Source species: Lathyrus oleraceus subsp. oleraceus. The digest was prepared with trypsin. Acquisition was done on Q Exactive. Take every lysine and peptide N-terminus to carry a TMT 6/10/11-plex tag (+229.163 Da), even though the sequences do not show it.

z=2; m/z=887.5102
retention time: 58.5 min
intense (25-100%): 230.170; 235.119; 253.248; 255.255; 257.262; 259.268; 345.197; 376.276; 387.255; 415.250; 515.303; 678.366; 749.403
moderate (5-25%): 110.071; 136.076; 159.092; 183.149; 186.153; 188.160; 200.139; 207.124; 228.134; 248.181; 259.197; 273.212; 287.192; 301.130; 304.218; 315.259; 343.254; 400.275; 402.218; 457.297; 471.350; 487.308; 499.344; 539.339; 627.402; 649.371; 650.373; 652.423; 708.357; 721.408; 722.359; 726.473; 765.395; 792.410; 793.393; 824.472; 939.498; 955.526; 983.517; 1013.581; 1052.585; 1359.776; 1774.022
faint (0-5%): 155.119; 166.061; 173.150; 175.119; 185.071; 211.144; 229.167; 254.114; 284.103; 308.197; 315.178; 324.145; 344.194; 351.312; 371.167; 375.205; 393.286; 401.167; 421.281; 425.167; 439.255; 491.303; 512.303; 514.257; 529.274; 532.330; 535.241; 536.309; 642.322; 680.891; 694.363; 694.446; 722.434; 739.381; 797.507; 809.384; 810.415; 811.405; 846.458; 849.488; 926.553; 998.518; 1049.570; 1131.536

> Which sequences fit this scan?
GQPPIIDGDLYK
Confidence: very strong, 99%
Other contenders: none

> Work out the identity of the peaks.
imm(Y) = 136.076, cleaved tag = 230.170, a1 = 259.197, b1 = 287.192, y1 = 376.276, a2 = 387.255, b2 = 415.250, b3 = 512.303, y2 = 539.339, y3 = 652.423, a5 = 694.446, b5 = 722.434, y5 = 824.472, y6 = 939.498, y7 = 1052.585, y10 = 1359.776, prec = 1774.022
Probable co-eluting peptide: LGVQVAESIGTDK (2+), giving b2 = 400.275, y2 = 491.303, b3 = 499.344, b4 = 627.402, y4 = 649.371, b5 = 726.473, b6 = 797.507, y6 = 849.488, b7 = 926.553, b8 = 1013.581, y8 = 1049.570